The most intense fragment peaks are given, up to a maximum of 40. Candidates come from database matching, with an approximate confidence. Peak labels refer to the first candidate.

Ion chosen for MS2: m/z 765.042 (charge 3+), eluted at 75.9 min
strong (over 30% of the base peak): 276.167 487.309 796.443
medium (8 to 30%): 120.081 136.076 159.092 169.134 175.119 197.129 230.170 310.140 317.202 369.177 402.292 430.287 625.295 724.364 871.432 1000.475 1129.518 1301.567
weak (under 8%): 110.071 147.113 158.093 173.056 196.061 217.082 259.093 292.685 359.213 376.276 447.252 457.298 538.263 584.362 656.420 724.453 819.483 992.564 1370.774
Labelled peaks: 175.119 y1, 276.167 y2, 538.263 y4, 625.295 y5, 724.364 y6, 871.432 y7, 1000.475 y8, 1129.518 y9, 1301.567 y11, 317.202 b1, 430.287 b2, 487.309 b3, 584.362 b4, 796.443 b6, 992.564 b8, 158.093 y1-NH3, 402.292 a2, 169.134 internal PV-CO, 173.056 internal GD, 197.129 internal PV, 217.082 internal DT, 259.093 internal EE, 310.140 internal PPD, 369.177 internal DPVG, 120.081 imm F, 230.170 cleaved tag
Possible peptides:
1. [+229.1629]-SIGPPDPVGDEEFVSFDTR | 0.99
PTMs: a TMT 6/10/11-plex tag on the N-terminus
Monoisotopic mass: 2292.1113 Da
Matched intensity: 86%
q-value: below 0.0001
Protein match: Small ribosomal subunit protein uS5m (mRpS5, Q8SYP9)
Position in protein: 156-174
Protein's organism: Drosophila melanogaster

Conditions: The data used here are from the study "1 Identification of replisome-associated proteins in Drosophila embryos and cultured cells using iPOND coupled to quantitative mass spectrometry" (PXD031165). This one is from Drosophila melanogaster. Sample conditions: extract: iPOND streptavidin pull-down of EdU-labelled nascent chromatin; multiplexed conditions: EdU pulse and thymidine chase replicates. Cleavage enzyme: trypsin. Fragmentation method: HCD.